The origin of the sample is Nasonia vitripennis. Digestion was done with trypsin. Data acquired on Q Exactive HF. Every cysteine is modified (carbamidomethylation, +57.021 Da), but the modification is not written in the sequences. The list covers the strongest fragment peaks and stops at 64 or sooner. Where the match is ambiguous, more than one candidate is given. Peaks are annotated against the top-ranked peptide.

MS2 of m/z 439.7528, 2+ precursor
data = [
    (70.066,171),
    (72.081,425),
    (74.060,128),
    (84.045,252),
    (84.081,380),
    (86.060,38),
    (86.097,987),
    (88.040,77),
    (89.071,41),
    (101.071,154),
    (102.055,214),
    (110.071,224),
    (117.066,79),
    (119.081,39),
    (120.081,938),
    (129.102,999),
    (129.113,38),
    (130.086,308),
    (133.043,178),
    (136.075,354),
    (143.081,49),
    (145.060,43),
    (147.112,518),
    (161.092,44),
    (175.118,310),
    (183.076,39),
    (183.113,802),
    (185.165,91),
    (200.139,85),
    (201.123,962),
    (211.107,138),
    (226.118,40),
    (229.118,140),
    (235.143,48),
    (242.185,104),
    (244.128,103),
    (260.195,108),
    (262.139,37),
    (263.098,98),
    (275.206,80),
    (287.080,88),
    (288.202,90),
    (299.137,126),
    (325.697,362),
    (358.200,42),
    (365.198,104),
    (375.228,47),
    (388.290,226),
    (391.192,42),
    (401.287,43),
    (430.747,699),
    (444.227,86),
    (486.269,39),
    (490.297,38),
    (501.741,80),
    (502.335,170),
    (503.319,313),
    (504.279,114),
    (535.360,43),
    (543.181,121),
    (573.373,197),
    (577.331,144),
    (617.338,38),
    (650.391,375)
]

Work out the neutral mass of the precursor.
With 1.00728 as the proton mass, (m/z − 1.00728) × 2 = 877.491 Da.

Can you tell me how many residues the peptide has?
7 amino acid residues.

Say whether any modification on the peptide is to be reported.
No, there is none to report.

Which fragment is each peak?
{"imm V": 72.081, "imm E-18": 84.045, "imm K-17": 84.081, "imm L/I": 86.097, "imm D": 88.040, "a(1)": 102.055, "imm F": 120.081, "y(1)-18": 129.102, "y(1)-17": 130.086, "y(1)": 147.112, "a(2)": 201.123, "b(2)-18": 211.107, "b(2)": 229.118, "y(2)-18": 242.185, "internal DK": 244.128, "y(2)": 260.195, "y(5)^2": 325.697, "y(6)^2": 375.228, "y(3)": 388.290, "prec-18^2": 430.747, "y(4)": 503.319, "internal FDKL": 504.279, "y(5)": 650.391}

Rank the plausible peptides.
- EVFDKLK, probability 99%

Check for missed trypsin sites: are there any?
1 left uncut: after K5.

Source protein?
arginine kinase (A0A7M7Q194), residues 117 to 123 (other genes whose proteins hold it: 4).

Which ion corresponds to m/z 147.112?
m/z 147.112 represents y(1), namely the last residue (K), charge 1+.

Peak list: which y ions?
y1, y2, y3, y4, y5 and y6.